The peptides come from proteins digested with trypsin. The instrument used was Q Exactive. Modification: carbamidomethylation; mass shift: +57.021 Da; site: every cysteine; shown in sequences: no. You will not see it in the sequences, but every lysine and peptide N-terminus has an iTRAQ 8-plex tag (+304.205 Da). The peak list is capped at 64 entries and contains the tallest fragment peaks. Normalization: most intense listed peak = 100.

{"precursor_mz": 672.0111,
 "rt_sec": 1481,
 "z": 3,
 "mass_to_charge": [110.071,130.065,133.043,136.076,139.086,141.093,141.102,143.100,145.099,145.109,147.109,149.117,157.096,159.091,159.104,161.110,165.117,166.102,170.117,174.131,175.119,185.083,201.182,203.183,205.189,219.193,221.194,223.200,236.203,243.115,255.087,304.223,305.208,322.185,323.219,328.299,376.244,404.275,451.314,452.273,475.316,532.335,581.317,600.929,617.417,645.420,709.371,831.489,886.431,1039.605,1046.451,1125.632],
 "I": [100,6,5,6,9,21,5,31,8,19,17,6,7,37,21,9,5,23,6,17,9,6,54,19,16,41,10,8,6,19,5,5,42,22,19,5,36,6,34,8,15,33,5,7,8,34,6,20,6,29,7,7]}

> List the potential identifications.
AVGIWHCGSCMK
Certainty: very strong, 99%
Alternative assignments: none close

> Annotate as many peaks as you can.
  451.31 y1+ +K
  886.43 y5+
  1046.45 y6+ +C
  376.24 b1+ +A
  475.32 b2+ +V
  532.34 b3+ +G
  645.42 b4+ +I
  831.49 b5+ +W
  110.07 immonium H
  133.04 immonium C(cam)
  159.09 immonium W
  305.21 whole tag

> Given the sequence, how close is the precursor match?
The computed m/z is 672.0142; the error is therefore -4.6 ppm.

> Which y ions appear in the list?
y1, y5 and y6.

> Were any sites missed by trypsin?
No missed cleavages.